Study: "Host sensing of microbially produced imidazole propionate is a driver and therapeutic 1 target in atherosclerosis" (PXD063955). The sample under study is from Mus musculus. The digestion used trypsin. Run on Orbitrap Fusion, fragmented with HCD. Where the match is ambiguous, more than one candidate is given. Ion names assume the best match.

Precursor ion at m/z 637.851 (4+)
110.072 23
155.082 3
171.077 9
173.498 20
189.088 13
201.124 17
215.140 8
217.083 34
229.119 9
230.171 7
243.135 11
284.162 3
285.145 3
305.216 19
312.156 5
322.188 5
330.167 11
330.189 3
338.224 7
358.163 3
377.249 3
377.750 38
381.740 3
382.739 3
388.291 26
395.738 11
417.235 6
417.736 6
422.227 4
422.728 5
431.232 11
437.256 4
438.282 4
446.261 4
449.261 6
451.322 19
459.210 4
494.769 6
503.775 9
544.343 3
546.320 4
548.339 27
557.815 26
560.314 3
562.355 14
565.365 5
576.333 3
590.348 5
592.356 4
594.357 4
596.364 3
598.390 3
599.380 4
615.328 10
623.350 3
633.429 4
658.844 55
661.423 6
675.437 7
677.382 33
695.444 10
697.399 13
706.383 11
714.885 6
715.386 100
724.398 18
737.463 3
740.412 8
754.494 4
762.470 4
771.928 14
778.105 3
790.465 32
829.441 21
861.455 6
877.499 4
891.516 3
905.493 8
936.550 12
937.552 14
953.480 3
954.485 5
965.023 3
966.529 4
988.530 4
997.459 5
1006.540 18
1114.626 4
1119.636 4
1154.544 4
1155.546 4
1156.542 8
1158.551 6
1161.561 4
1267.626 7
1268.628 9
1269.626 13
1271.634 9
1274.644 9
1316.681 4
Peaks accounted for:
| m/z | ion |
|---|---|
| 715.386 | y10^2 |
| 658.844 | y9^2 |
| 377.750 | y3^2 |
| 217.083 | b2 |
| 677.382 | int(EK(tmtpro)D) |
| 790.465 | int(DLEK(tmtpro)) |
| 548.339 | int(K(tmtpro)D) |
| 557.815 | y7^2 |
| 829.441 | y12^2 |
| 451.322 | y1 |
| 305.216 | cleaved tag |
| 1006.540 | b6 |
| 201.124 | int(IS) |
| 771.928 | y11^2 |
| 562.355 | int(EK(tmtpro)) |
| 697.399 | y13^3 |
| 189.088 | a2 |
| 330.167 | b3 |
| 706.383 | y10-H2O^2 |
| 243.135 | int(LE) |
| 615.328 | y8^2 |
| 229.119 | int(DL) |
| 503.775 | b6^2 |
| 740.412 | y14^3 |
| 215.140 | int(LE-CO) |
| 675.437 | int(LEK(tmtpro)) |
| 661.423 | int(K(tmtpro)DI) |
| 494.769 | b6-H2O^2 |
| 312.156 | b3-H2O |
| 446.261 | b5^2 |
| 1114.626 | y7 |
| 1316.681 | y9 |
| 754.494 | y3 |
| 437.256 | b5-H2O^2 |
| 988.530 | b6-H2O |
| 1119.636 | b7 |
| 459.210 | b4 |
| 544.343 | int(EK(tmtpro)-H2O) |
| 560.314 | b7^2 |
| 891.516 | b5 |
| 737.463 | y3-NH3 |
| 358.163 | int(DLE) |
| 778.105 | y15^3 |
Sequence: TDLEK(tmtpro)DIISDTSGDFRK(tmtpro)
Posterior probability: 0.99
Other possibilities: none
Formula: C98[13C]14H184N24[15N]4O38; Calculated monoisotopic mass: 2547.3677 Da; Bonds covered: 11 of 16; From protein: Annexin A2 (Anxa2, P07356)